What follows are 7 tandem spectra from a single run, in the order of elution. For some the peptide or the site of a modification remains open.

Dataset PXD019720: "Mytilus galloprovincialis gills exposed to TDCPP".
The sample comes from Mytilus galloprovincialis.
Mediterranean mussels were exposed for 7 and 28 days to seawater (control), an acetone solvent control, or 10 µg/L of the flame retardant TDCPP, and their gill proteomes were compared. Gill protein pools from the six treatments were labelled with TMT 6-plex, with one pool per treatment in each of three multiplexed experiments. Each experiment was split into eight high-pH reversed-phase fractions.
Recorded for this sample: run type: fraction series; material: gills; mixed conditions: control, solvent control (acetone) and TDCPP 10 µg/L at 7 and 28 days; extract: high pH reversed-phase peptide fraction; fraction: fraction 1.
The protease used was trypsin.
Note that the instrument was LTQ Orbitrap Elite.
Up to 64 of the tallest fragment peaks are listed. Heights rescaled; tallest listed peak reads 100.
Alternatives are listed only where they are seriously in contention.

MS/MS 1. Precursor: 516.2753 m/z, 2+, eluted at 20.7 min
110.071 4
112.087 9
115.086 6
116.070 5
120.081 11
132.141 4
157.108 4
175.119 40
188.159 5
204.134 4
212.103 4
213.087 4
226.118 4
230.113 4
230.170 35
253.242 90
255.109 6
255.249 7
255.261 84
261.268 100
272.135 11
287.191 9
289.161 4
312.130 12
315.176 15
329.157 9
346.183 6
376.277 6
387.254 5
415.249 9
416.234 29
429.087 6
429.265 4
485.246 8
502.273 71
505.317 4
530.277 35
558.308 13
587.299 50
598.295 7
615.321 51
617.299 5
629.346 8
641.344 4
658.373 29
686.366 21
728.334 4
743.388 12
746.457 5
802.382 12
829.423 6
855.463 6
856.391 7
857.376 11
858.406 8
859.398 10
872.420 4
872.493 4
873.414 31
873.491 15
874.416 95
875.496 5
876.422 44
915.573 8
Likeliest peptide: [TMT6plex]-GQN[Deamidated]GVGNR
Assignment confidence: 99%
Explained peaks:
110.071 4 none
112.087 9 immonium R-NH3
115.086 6 none
116.070 5 none
120.081 11 none
132.141 4 none
157.108 4 y1-H2O
175.119 40 y1
188.159 5 none
204.134 4 none
212.103 4 none
213.087 4 none
226.118 4 none
230.113 4 none
230.170 35 tag ion
253.242 90 none
255.109 6 none
255.249 7 none
255.261 84 none
261.268 100 none
272.135 11 y2-NH3
287.191 9 b1
289.161 4 y2
312.130 12 none
315.176 15 none
329.157 9 y3-NH3
346.183 6 y3
376.277 6 none
387.254 5 a2
415.249 9 b2
416.234 29 none
429.087 6 none
429.265 4 none
485.246 8 y5-NH3
502.273 71 y5
505.317 4 none
530.277 35 b3
558.308 13 none
587.299 50 b4
598.295 7 none
615.321 51 none
617.299 5 y6
629.346 8 none
641.344 4 none
658.373 29 a5
686.366 21 b5
728.334 4 y7-NH3
743.388 12 b6
746.457 5 none
802.382 12 none
829.423 6 none
855.463 6 none
856.391 7 none
857.376 11 none
858.406 8 none
859.398 10 none
872.420 4 none
872.493 4 none
873.414 31 none
873.491 15 none
874.416 95 none
875.496 5 none
876.422 44 none
915.573 8 none

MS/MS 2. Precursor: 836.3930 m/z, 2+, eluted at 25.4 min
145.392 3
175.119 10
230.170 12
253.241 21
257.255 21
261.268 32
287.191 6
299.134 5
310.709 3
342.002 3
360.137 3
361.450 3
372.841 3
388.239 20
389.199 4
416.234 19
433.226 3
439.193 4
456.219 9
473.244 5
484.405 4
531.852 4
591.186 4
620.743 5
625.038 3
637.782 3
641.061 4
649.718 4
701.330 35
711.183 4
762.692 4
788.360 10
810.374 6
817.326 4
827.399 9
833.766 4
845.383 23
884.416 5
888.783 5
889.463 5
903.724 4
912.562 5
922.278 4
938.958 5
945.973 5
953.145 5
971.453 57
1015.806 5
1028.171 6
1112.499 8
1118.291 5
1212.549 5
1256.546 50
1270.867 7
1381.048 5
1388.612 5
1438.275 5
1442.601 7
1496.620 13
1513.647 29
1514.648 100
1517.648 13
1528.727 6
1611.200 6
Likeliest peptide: [TMT6plex]-GEP[Oxidation]GDSGPP[Oxidation]GSP[Oxidation]GQR
Assignment confidence: 70%
Explained peaks:
145.392 3 none
175.119 10 y1
230.170 12 tag ion
253.241 21 none
257.255 21 none
261.268 32 none
287.191 6 b1
299.134 5 internal P[Oxidation]GQ
310.709 3 none
342.002 3 none
360.137 3 none
361.450 3 none
372.841 3 none
388.239 20 a2
389.199 4 none
416.234 19 b2
433.226 3 none
439.193 4 none
456.219 9 y4-NH3
473.244 5 y4
484.405 4 none
531.852 4 none
591.186 4 none
620.743 5 none
625.038 3 none
637.782 3 none
641.061 4 none
649.718 4 none
701.330 35 b5
711.183 4 none
762.692 4 none
788.360 10 b6
810.374 6 y8-NH3
817.326 4 none
827.399 9 y8
833.766 4 none
845.383 23 b7
884.416 5 y9
888.783 5 none
889.463 5 none
903.724 4 none
912.562 5 none
922.278 4 none
938.958 5 none
945.973 5 none
953.145 5 none
971.453 57 y10
1015.806 5 none
1028.171 6 none
1112.499 8 b10
1118.291 5 none
1212.549 5 none
1256.546 50 y13
1270.867 7 none
1381.048 5 none
1388.612 5 none
1438.275 5 none
1442.601 7 none
1496.620 13 none
1513.647 29 none
1514.648 100 none
1517.648 13 none
1528.727 6 none
1611.200 6 none

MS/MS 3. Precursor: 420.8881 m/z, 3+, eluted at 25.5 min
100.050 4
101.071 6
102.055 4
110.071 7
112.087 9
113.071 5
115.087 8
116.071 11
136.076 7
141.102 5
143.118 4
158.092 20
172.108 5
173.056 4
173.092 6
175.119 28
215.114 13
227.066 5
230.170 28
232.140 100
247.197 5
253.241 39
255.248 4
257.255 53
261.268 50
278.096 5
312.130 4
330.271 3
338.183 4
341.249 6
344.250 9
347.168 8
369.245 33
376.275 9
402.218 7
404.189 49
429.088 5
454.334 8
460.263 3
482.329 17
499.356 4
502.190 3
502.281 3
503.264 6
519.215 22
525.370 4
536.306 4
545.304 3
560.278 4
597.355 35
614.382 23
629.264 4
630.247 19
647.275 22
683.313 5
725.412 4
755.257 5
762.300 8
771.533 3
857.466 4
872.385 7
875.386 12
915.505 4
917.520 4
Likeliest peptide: [TMT6plex]-RLDQN[Deamidated]GDGR
Assignment confidence: 99%
Explained peaks:
100.050 4 none
101.071 6 immonium Q
102.055 4 none
110.071 7 none
112.087 9 immonium R-NH3
113.071 5 none
115.087 8 none
116.071 11 none
136.076 7 none
141.102 5 none
143.118 4 none
158.092 20 y1-NH3
172.108 5 none
173.056 4 internal N[Deamidated]G
173.092 6 none
175.119 28 y1
215.114 13 y2-NH3
227.066 5 none
230.170 28 tag ion
232.140 100 y2
247.197 5 none
253.241 39 none
255.248 4 none
257.255 53 none
261.268 50 none
278.096 5 none
312.130 4 none
330.271 3 none
338.183 4 none
341.249 6 none
344.250 9 none
347.168 8 y3
369.245 33 none
376.275 9 none
402.218 7 none
404.189 49 y4
429.088 5 none
454.334 8 none
460.263 3 none
482.329 17 b2-NH3
499.356 4 b2
502.190 3 y5-NH3
502.281 3 none
503.264 6 none
519.215 22 y5
525.370 4 none
536.306 4 none
545.304 3 none
560.278 4 none
597.355 35 b3-NH3
614.382 23 b3
629.264 4 y6-H2O
630.247 19 y6-NH3
647.275 22 y6
683.313 5 none
725.412 4 b4-NH3
755.257 5 none
762.300 8 y7
771.533 3 none
857.466 4 b5
872.385 7 none
875.386 12 y8
915.505 4 none
917.520 4 none

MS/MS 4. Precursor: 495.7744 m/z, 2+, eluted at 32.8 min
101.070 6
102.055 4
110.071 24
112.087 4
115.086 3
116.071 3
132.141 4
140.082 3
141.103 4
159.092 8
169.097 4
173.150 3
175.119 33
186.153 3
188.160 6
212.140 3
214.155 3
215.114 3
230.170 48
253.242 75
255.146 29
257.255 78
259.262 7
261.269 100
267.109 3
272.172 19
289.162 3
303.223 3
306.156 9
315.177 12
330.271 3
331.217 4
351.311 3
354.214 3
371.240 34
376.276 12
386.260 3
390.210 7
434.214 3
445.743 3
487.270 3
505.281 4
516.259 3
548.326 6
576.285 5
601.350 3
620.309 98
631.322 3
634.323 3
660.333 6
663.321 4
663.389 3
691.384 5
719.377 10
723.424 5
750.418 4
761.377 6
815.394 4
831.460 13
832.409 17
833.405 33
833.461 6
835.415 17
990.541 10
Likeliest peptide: [TMT6plex]-TSSDVPR
Assignment confidence: 95%
Explained peaks:
101.070 6 none
102.055 4 none
110.071 24 none
112.087 4 immonium R-NH3
115.086 3 none
116.071 3 none
132.141 4 none
140.082 3 none
141.103 4 none
159.092 8 none
169.097 4 none
173.150 3 none
175.119 33 y1
186.153 3 none
188.160 6 none
212.140 3 none
214.155 3 none
215.114 3 none
230.170 48 tag ion
253.242 75 none
255.146 29 y2-NH3
257.255 78 none
259.262 7 none
261.269 100 none
267.109 3 none
272.172 19 y2
289.162 3 none
303.223 3 a1
306.156 9 none
315.177 12 none
330.271 3 none
331.217 4 b1
351.311 3 none
354.214 3 y3-NH3
371.240 34 y3
376.276 12 none
386.260 3 none
390.210 7 none
434.214 3 none
445.743 3 none
487.270 3 none
505.281 4 b3
516.259 3 none
548.326 6 none
576.285 5 none
601.350 3 none
620.309 98 b4
631.322 3 none
634.323 3 none
660.333 6 y6
663.321 4 none
663.389 3 none
691.384 5 a5
719.377 10 b5
723.424 5 none
750.418 4 none
761.377 6 none
815.394 4 none
831.460 13 none
832.409 17 none
833.405 33 none
833.461 6 none
835.415 17 none
990.541 10 precursor

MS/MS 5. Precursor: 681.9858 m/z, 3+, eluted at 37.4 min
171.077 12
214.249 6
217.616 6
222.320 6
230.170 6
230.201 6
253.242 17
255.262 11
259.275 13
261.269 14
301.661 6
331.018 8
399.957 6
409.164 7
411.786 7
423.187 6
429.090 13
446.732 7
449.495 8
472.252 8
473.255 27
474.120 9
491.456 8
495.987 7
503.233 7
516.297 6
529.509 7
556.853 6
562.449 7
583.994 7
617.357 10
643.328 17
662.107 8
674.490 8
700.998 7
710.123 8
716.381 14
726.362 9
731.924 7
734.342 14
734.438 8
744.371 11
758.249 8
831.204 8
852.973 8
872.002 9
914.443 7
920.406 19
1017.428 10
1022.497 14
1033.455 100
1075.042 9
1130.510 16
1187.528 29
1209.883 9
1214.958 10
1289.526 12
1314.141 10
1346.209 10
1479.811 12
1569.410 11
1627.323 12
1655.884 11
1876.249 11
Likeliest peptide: [TMT6plex]-AGDP[Oxidation]GTP[Oxidation]GPP[Oxidation]GESGTQGER
Assignment confidence: 40%
Explained peaks:
171.077 12 none
214.249 6 none
217.616 6 none
222.320 6 none
230.170 6 tag ion
230.201 6 none
253.242 17 none
255.262 11 none
259.275 13 none
261.269 14 none
301.661 6 none
331.018 8 none
399.957 6 none
409.164 7 none
411.786 7 none
423.187 6 y8-H2O 2+
429.090 13 none
446.732 7 none
449.495 8 none
472.252 8 none
473.255 27 b3
474.120 9 none
491.456 8 none
495.987 7 none
503.233 7 none
516.297 6 none
529.509 7 none
556.853 6 none
562.449 7 none
583.994 7 none
617.357 10 none
643.328 17 b5
662.107 8 none
674.490 8 none
700.998 7 none
710.123 8 none
716.381 14 a6
726.362 9 b6-H2O
731.924 7 none
734.342 14 y7
734.438 8 none
744.371 11 b6
758.249 8 none
831.204 8 none
852.973 8 none
872.002 9 none
914.443 7 b8
920.406 19 y9
1017.428 10 none
1022.497 14 none
1033.455 100 y10
1075.042 9 none
1130.510 16 y11
1187.528 29 y12
1209.883 9 none
1214.958 10 none
1289.526 12 none
1314.141 10 none
1346.209 10 none
1479.811 12 none
1569.410 11 none
1627.323 12 none
1655.884 11 none
1876.249 11 none

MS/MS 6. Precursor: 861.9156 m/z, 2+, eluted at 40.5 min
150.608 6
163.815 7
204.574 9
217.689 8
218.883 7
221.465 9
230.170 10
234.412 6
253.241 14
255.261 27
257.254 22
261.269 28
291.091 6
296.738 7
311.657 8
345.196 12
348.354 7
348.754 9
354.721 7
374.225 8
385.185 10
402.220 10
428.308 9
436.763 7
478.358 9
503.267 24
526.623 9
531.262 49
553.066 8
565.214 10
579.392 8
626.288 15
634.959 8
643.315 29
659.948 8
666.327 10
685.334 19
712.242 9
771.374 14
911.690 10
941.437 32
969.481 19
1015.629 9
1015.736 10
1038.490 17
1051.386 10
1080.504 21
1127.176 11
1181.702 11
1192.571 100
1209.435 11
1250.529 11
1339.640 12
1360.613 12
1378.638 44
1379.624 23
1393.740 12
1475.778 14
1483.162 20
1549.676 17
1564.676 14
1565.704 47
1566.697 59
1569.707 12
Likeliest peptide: [TMT6plex]-DGEPGPP[Oxidation]GQPGSP[Oxidation]GGR
Assignment confidence: 35%
Could also be: [TMT6plex]-DGEPGPP[Oxidation]GQP[Oxidation]GSPGGR (5%)
Explained peaks (top candidate):
150.608 6 none
163.815 7 none
204.574 9 none
217.689 8 none
218.883 7 none
221.465 9 none
230.170 10 tag ion
234.412 6 none
253.241 14 none
255.261 27 none
257.254 22 none
261.269 28 none
291.091 6 none
296.738 7 none
311.657 8 none
345.196 12 b1
348.354 7 none
348.754 9 none
354.721 7 none
374.225 8 a2
385.185 10 y4-NH3
402.220 10 b2
428.308 9 none
436.763 7 none
478.358 9 none
503.267 24 a3
526.623 9 none
531.262 49 b3
553.066 8 none
565.214 10 none
579.392 8 none
626.288 15 y7-NH3
634.959 8 none
643.315 29 y7
659.948 8 none
666.327 10 none
685.334 19 b5
712.242 9 none
771.374 14 y8
911.690 10 none
941.437 32 y10
969.481 19 none
1015.629 9 none
1015.736 10 none
1038.490 17 y11
1051.386 10 none
1080.504 21 b9
1127.176 11 none
1181.702 11 none
1192.571 100 y13
1209.435 11 none
1250.529 11 none
1339.640 12 none
1360.613 12 y15-H2O
1378.638 44 y15
1379.624 23 none
1393.740 12 none
1475.778 14 none
1483.162 20 none
1549.676 17 none
1564.676 14 none
1565.704 47 none
1566.697 59 none
1569.707 12 none

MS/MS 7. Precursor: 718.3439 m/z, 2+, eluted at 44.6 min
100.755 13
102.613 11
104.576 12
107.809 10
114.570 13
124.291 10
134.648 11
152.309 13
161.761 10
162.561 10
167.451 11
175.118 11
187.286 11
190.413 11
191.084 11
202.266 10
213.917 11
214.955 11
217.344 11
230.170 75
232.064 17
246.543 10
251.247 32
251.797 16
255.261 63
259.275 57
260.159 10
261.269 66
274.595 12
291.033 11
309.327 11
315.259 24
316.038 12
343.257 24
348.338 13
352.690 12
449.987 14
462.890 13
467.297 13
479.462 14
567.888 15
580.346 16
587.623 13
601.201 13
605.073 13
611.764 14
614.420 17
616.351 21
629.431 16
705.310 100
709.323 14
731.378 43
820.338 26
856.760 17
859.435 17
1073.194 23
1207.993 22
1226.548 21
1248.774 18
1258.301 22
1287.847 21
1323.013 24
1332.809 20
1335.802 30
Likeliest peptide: [TMT6plex]-ITGDN[Deamidated]QNC[Carbamidomethyl]QR
Assignment confidence: 99%
Explained peaks:
100.755 13 none
102.613 11 none
104.576 12 none
107.809 10 none
114.570 13 none
124.291 10 none
134.648 11 none
152.309 13 none
161.761 10 none
162.561 10 none
167.451 11 none
175.118 11 y1
187.286 11 none
190.413 11 none
191.084 11 none
202.266 10 none
213.917 11 none
214.955 11 none
217.344 11 none
230.170 75 tag ion
232.064 17 none
246.543 10 none
251.247 32 none
251.797 16 none
255.261 63 none
259.275 57 none
260.159 10 none
261.269 66 none
274.595 12 none
291.033 11 none
309.327 11 none
315.259 24 a1
316.038 12 none
343.257 24 b1
348.338 13 none
352.690 12 none
449.987 14 none
462.890 13 none
467.297 13 none
479.462 14 none
567.888 15 none
580.346 16 none
587.623 13 none
601.201 13 none
605.073 13 none
611.764 14 none
614.420 17 none
616.351 21 b4
629.431 16 none
705.310 100 y5
709.323 14 none
731.378 43 b5
820.338 26 y6
856.760 17 none
859.435 17 b6
1073.194 23 none
1207.993 22 none
1226.548 21 none
1248.774 18 none
1258.301 22 none
1287.847 21 none
1323.013 24 none
1332.809 20 none
1335.802 30 none